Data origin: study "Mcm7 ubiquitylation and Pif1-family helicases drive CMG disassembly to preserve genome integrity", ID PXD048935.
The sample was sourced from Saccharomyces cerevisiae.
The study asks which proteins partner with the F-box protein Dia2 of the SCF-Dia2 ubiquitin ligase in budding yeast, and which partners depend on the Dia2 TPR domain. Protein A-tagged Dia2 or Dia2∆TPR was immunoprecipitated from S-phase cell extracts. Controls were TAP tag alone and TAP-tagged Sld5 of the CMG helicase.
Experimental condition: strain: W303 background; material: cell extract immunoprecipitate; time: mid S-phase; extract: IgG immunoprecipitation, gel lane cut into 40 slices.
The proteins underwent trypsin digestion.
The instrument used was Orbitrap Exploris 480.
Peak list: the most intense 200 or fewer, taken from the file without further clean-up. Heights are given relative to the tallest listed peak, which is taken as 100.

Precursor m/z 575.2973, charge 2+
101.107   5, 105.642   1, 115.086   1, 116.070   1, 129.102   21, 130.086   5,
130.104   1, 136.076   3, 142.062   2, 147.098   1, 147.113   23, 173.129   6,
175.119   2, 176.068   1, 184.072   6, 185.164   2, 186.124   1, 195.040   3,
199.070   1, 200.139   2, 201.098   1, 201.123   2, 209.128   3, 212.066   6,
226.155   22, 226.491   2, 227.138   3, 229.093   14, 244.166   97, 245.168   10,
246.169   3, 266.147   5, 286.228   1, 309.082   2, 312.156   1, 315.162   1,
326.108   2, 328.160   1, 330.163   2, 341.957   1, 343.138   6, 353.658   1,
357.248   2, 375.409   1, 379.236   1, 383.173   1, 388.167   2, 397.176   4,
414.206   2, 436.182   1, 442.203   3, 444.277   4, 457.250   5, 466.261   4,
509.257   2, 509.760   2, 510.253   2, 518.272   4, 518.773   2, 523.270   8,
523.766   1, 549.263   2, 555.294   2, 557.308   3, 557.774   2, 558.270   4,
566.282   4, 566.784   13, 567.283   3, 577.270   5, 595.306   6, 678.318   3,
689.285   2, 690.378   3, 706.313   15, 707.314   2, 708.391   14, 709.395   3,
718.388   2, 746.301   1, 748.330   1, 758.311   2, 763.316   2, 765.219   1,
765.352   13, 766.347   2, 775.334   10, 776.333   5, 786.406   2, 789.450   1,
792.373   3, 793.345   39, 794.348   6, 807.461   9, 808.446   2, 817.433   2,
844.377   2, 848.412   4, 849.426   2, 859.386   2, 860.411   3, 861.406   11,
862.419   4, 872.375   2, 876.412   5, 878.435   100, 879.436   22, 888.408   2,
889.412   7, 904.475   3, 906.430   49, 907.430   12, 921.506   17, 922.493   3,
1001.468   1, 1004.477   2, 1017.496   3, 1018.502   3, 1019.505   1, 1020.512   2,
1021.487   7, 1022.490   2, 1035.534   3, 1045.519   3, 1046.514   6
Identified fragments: 147.11 = y(1) +K; 244.17 = y(2) +P; 357.25 = y(3) +L; 444.28 = y(4) +S; 595.31 = y(5) +E[Cation:Na]; 708.39 = y(6) +L; 807.46 = y(7) +V; 921.51 = y(8) +N; 1035.53 = y(9) +N; 518.27 = y(9)++; 229.09 = b(2) +NN; 343.14 = b(3) +N; 442.20 = b(4) +V; 555.29 = b(5) +L; 706.31 = b(6) +E[Cation:Na]; 793.35 = b(7) +S; 906.43 = b(8) +L; 129.10 = y(1)-H2O; 130.09 = y(1)-NH3; 226.16 = y(2)-H2O; 227.14 = y(2)-NH3; 690.38 = y(6)-H2O; 789.45 = y(7)-H2O; 904.48 = y(8)-NH3; 212.07 = b(2)-NH3; 326.11 = b(3)-NH3; 689.29 = b(6)-NH3; 775.33 = b(7)-H2O; 888.41 = b(8)-H2O; 889.41 = b(8)-NH3; 201.10 = a(2); 414.21 = a(4); 678.32 = a(6); 765.35 = a(7); 878.44 = a(8); 566.28 = precursor-H2O++; 566.78 = precursor-NH3++; 173.13 = int SL-CO; 201.12 = int SL; 328.16 = int NNV; 101.11 = immonium K; 130.10 = y(1)-H2O M+1; 245.17 = y(2) M+1; 246.17 = y(2) M+2; 518.77 = y(9)++ M+1; 567.28 = precursor-NH3++ M+1; 707.31 = b(6) M+1; 709.40 = y(6) M+1; 776.33 = b(7)-H2O M+1; 794.35 = b(7) M+1; 879.44 = a(8) M+1; 907.43 = b(8) M+1
Peptide call: NNNVLESLPK with a sodium ion in place of a proton (+21.982 Da); the site is not settled - fairly high
Protein match: Protein DIA2 (DIA2, Q08496)